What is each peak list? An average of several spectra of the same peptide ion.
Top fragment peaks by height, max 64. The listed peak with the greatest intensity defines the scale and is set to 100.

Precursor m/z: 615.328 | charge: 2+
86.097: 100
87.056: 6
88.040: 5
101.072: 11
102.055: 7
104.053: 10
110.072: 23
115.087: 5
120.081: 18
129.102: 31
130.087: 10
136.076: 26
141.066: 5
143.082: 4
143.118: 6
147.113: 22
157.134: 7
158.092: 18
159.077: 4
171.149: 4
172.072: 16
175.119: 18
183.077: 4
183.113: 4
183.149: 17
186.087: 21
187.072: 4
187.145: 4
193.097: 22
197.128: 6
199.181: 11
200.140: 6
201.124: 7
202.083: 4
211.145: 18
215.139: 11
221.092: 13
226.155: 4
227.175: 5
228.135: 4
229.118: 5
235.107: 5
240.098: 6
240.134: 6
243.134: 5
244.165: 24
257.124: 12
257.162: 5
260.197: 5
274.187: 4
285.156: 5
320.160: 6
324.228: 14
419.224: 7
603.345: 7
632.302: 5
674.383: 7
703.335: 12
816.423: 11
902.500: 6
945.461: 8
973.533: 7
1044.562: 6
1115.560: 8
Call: NAAADLAAISGQK
Certainty: 99%
Explained intensity: 40%; Cleavages seen: 7 of 12; Species: Escherichia coli; Order taken from the database: N1-A2, D5-L6, A8-I9, S10-Q12
Peak labels: 86.097 (immonium L/I), 87.056 (a1), 88.040 (immonium D), 101.072 (immonium Q), 129.102 (y1-H2O), 130.087 (y1-NH3), 147.113 (y1), 158.092 (a2), 186.087 (b2), 240.098 (b3-NH3), 257.124 (b3), 257.162 (y2-H2O), 419.224 (y4), 603.345 (y6), 674.383 (y7), 902.500 (y9), 973.533 (y10), 1044.562 (y11)

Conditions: Sampled organism(s): Escherichia coli. Fragmentation method: HCD.